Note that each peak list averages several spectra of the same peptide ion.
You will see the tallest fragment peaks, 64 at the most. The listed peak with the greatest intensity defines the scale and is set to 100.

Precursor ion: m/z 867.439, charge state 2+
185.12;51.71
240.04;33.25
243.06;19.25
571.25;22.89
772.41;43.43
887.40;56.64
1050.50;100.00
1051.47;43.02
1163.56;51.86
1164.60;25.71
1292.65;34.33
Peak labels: 772.41 (y7) | 887.40 (y8 +D) | 1050.50 (y9 +Y) | 1163.56 (y10 +L) | 1292.65 (y11 +E) | 185.12 (b2 +AL) | 571.25 (b5 +EQE) | 1051.47 (y9 isotope) | 1164.60 (y10 isotope)
Potential peptides:
1) ALEQELYDLNAVAER | 0.90
Mods: none
Molecular formula: C75H120N20O27
Matched intensity: 89%
Bond coverage: 6 of 14
Residues whose order the peaks leave open: A1-L2, E3-Q4, L9-R15

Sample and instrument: Material from Zea mays was analysed. Fragmented by HCD. Fragment m/z values are accurate only to about 0.5.